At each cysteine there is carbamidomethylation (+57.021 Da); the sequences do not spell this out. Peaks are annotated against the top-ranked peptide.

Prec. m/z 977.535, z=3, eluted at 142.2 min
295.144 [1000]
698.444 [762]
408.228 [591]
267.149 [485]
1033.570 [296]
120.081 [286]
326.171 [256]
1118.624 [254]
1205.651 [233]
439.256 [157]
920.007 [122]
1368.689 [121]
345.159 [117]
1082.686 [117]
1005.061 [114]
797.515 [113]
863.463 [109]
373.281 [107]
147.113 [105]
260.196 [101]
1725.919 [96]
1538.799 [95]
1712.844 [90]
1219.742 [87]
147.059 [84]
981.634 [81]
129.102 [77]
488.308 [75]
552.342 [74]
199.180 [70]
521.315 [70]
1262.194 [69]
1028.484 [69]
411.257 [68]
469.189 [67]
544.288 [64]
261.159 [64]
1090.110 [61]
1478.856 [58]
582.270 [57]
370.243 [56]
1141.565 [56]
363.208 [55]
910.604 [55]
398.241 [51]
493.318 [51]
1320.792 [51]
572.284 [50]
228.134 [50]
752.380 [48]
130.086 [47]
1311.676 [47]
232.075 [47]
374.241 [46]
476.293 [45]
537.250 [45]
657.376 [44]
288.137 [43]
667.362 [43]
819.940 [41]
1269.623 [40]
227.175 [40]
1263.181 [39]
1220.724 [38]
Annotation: no ion series assigned
Peptide call: no confident match
Neutral mass: 2929.583 Da

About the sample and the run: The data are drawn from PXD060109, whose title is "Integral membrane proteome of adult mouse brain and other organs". Sample: Mus musculus. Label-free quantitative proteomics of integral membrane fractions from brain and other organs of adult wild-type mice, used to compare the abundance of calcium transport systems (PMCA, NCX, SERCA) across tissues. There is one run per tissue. The sample: genotype: wild type; material: heart; extract: integral membrane fraction (carbonate-extracted); time: adult. Digestion: trypsin.